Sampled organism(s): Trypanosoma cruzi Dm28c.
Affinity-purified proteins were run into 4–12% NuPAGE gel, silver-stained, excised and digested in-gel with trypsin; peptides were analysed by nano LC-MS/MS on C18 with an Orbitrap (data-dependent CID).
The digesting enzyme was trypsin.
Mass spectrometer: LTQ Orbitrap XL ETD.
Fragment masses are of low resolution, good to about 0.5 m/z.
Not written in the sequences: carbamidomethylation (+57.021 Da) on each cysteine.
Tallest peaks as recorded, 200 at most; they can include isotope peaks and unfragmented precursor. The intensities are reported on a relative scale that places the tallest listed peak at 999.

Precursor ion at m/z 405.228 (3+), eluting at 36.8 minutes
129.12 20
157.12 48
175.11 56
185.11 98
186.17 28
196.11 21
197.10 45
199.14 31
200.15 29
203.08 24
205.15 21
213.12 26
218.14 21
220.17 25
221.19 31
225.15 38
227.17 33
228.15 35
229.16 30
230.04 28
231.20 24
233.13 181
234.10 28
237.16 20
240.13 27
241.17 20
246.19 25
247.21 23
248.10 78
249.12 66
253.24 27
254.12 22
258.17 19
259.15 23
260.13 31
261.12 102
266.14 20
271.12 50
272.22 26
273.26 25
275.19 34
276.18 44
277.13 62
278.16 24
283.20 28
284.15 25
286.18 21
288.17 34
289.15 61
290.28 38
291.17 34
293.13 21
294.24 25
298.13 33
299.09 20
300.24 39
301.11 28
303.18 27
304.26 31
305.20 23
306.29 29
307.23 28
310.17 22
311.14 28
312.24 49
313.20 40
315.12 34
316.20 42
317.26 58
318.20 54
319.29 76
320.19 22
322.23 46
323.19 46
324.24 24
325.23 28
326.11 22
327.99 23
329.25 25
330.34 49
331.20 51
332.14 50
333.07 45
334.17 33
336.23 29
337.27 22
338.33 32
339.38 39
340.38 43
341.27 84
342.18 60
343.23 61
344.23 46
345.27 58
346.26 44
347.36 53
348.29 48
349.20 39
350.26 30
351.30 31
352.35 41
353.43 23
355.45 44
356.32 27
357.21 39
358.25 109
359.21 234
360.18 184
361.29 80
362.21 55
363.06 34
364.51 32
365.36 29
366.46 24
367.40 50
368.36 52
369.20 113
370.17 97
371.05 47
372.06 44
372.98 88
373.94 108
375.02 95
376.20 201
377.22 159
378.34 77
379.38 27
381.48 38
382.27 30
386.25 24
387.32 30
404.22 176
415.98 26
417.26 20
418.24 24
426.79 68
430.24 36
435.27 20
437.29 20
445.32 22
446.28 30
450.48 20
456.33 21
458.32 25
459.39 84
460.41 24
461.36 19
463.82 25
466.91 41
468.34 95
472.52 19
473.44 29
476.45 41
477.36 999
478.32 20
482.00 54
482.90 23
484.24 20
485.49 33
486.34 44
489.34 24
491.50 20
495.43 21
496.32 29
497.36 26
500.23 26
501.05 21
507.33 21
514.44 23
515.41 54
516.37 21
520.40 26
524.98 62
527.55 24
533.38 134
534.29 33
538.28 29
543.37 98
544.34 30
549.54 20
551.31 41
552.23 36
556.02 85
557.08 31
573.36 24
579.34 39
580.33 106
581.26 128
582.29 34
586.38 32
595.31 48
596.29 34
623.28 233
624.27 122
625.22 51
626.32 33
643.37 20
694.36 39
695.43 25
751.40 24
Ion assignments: 477.36 -> y(9)^2; 376.20 -> y(7)^2; 233.13 -> a(2); 261.12 -> b(2); 468.34 -> y(9)-H2O^2
Possible sequences: {"FITTLSPHAAR": 0.99}
PTMs: none
Chemical formula: C55H88N16O15
Calculated mass: 1212.6615 Da
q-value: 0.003
From protein: Flagellar attachment zone protein 1 conserved domain-containing protein (TCDM_06643, V5DCF9)
Protein positions: 414-424
Species: Trypanosoma cruzi
Precursor neutral mass: 1212.662 Da